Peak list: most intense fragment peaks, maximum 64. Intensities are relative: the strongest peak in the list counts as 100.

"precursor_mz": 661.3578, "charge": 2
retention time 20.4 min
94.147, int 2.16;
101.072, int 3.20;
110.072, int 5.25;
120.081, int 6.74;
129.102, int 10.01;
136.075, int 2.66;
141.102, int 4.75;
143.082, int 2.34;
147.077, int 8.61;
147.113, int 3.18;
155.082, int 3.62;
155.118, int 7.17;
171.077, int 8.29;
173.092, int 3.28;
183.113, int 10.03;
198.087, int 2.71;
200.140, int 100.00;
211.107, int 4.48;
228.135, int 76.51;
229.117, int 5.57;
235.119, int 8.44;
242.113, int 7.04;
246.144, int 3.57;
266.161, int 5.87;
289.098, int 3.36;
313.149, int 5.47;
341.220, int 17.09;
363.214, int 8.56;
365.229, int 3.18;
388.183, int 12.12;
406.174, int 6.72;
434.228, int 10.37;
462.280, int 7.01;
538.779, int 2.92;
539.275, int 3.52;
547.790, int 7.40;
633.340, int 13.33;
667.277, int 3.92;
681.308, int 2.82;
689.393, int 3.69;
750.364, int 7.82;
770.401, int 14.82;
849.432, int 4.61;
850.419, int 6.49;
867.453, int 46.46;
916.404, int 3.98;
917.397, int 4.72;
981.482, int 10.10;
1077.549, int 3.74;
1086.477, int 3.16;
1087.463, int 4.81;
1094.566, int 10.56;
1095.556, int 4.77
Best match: NILNPHKVC[Carbamidomethyl]QV
How sure: firm, 99%
PTMs: carbamidomethylation on C9; Chemical formula: C57H96N18O16S; Theoretical neutral mass: 1320.6972 Da; Intensity explained: 73%; Bonds covered: 7 of 10; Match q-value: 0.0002; Protein: Glycolate oxidase, subunit GlcD (ANACAC_01353, B0MCR1); Taxon: Anaerostipes caccae; Observed mass: 1320.701 Da
Peak identities: 101.072 (Q immonium) | 110.072 (H immonium) | 200.140 (a2) | 211.107 (b2-17) | 228.135 (b2) | 229.117 (y2-17) | 235.119 (PH internal) | 246.144 (y2) | 266.161 (HK internal) | 289.098 (C[Carbamidomethyl]Q internal) | 341.220 (b3) | 363.214 (PHK internal) | 365.229 (HKV internal) | 406.174 (y3) | 434.228 (y7^2) | 462.280 (PHKV internal) | 538.779 (b9^2) | 539.275 (y9-17^2) | 547.790 (y9^2) | 633.340 (y5) | 770.401 (y6) | 850.419 (y7-17) | 867.453 (y7) | 981.482 (y8) | 1077.549 (y9-17) | 1094.566 (y9)

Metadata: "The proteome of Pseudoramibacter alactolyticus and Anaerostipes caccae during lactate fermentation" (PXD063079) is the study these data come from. Species listed for the study: Anaerostipes caccae and Pseudoramibacter alactolyticus. The sample: material: cells; time: mid-exponential phase. Peptides were generated by digestion with trypsin. Recorded with HCD fragmentation (instrument: Q Exactive).